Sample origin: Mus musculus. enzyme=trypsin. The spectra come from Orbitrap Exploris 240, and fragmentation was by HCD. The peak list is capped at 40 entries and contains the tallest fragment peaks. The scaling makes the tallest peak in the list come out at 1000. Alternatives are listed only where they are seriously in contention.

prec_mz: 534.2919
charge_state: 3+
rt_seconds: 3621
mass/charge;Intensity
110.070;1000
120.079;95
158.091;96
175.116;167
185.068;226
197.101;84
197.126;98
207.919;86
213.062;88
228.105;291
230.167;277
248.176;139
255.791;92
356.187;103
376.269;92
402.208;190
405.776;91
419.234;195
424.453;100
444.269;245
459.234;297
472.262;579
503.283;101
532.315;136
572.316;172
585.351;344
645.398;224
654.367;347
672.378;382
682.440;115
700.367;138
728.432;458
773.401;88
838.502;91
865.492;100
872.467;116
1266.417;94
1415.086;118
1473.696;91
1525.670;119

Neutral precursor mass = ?
Evaluating 3 × (m/z − 1.00728) gives 1599.854 Da.

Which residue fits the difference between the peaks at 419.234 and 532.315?
For a gap of 113.081, the match is leucine or isoleucine (L/I), with residue mass 113.084.

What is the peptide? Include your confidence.
  (tmt)-GGGAISHM(ox)LLPFR - 0.99

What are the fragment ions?
immonium H 110.070 | immonium F 120.079 | y1-17 158.091 | y1 175.116 | whole tag 230.167 | y3-17 402.208 | y3 419.234 | a4 444.269 | b4 472.262 | y4 532.315 | b5 585.351 | y5 645.398 | b6-18 654.367 | b6 672.378 | y6-64 728.432 | y7-64 865.492